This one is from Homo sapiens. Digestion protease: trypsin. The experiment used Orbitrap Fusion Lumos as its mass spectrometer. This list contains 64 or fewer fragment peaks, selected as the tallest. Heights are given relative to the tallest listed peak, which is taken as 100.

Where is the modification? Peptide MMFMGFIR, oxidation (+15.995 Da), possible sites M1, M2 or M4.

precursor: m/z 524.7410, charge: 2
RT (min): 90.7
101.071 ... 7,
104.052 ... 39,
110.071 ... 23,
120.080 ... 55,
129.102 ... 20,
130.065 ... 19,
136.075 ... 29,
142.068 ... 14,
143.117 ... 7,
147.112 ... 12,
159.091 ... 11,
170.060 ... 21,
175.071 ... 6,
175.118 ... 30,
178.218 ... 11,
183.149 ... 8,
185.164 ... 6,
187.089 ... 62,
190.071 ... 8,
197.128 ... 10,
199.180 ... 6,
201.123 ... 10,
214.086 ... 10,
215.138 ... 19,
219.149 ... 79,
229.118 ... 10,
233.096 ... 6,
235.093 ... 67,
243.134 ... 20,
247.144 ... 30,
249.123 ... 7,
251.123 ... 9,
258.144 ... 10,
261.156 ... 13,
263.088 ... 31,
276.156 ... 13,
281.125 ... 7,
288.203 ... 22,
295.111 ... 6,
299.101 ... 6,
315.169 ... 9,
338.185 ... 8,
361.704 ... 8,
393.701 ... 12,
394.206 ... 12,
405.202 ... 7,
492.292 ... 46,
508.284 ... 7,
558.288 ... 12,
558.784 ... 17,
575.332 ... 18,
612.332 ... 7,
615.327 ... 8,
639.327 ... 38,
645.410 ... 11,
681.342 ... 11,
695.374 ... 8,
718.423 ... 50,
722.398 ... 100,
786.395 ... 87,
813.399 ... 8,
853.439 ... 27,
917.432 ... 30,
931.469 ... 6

A modification at M4 accounts for b2 at 263.088, y5 at 639.327 and y6 at 786.395, whereas one at M2 does not. Fits M4, not M1: b2 at 263.088, y5 at 639.327 and y6 at 786.395. The residue carrying it is M4: MMFM[Oxidation]GFIR.

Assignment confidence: firm
Ions assigned: 175.118 is y1 +R, 288.203 is y2 +I, 492.292 is y4 +GF, 639.327 is y5 +M[Oxidation], 786.395 is y6 +F, 393.701 is y6²⁺, 917.432 is y7 +M, 263.088 is b2 +MM, 575.332 is y5-CH4SO, 722.398 is y6-CH4SO, 361.704 is y6-CH4SO²⁺, 853.439 is y7-CH4SO, 235.093 is a2, 104.052 is M immonium, 120.080 is F immonium, 394.206 is y6²⁺ iso1